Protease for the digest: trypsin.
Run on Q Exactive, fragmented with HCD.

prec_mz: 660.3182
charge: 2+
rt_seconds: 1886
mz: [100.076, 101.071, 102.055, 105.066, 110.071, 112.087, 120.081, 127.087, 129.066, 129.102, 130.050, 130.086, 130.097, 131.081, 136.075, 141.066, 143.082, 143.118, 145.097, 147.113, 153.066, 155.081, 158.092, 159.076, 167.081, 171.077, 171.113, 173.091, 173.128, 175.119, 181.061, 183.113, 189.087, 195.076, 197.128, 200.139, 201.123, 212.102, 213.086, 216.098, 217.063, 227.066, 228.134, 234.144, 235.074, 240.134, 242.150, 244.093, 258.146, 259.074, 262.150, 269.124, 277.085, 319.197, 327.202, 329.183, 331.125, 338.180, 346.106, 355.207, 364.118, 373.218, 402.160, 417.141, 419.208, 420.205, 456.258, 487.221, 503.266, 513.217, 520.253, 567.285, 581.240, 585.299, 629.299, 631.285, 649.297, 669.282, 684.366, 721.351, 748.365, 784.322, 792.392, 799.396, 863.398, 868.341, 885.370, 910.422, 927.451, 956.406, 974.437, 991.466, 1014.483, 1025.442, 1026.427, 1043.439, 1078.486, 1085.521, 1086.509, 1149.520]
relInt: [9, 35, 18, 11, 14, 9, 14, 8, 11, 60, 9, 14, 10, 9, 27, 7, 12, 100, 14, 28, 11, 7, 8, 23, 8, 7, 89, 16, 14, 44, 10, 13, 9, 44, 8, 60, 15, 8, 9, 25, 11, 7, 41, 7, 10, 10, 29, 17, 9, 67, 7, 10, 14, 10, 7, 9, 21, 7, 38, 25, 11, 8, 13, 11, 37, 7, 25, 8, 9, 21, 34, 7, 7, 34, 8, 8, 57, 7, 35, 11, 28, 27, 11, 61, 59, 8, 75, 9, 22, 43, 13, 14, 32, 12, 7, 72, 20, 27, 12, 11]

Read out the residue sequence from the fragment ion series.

For the precursor at m/z 660.3182 in charge state 2+, the neutral mass is 1318.622 Da.

y ions, from the C-terminus, starting at water plus a proton (19.018):
y1 175.119: +156.101 = R
y3 419.208: +244.089 = a gap that could be D + E, or M(+15.99) + P
y4 520.253: +101.045 = T
y5 649.297: +129.044 = E
y6 748.365: +99.068 = V
y7 863.398: +115.033 = D
y9 1078.486: +215.088 = a gap that could be N + T, or Q + S
y10 1149.520: +71.034 = A
End of the y ladder to MH+: 170.11 = a gap that could be A + V, or G + L/I

Start at 1.007 (a proton) and follow the b series from the N-terminus:
b2 171.113: +170.106 = a gap that could be A + V, or G + L/I
b3 242.150: +71.037 = A
b4 329.183: +87.033 = S

The complement of y 863.398 lies 128.06 from b 329.183: Q

Result: <170.106>ASQDVET<244.089>R, incomplete where a mass is shown.

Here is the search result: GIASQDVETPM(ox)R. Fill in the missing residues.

The gap of 170.106 is GI, calculated 170.106.
The gap of 244.089 is PM(ox), calculated 244.088.
Whole peptide: calculated 1318.619 Da, measured 1318.622.

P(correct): 0.99
Assignments: 101.071 (imm(Q)) | 102.055 (imm(E)) | 112.087 (imm(R-NH3)) | 143.118 (a2) | 158.092 (y1-NH3) | 171.113 (b2) | 175.119 (y1) | 242.150 (b3) | 329.183 (b4) | 331.125 (int SQD) | 355.207 (y3-CH4SO) | 402.160 (int ASQD) | 419.208 (y3) | 456.258 (y4-CH4SO) | 487.221 (y8-H2O++) | 520.253 (y4) | 585.299 (y5-CH4SO) | 631.285 (y5-H2O) | 649.297 (y5) | 684.366 (y6-CH4SO) | 748.365 (y6) | 799.396 (y7-CH4SO) | 863.398 (y7) | 927.451 (y8-CH4SO) | 1014.483 (y9-CH4SO) | 1078.486 (y9) | 1085.521 (y10-CH4SO) | 1149.520 (y10)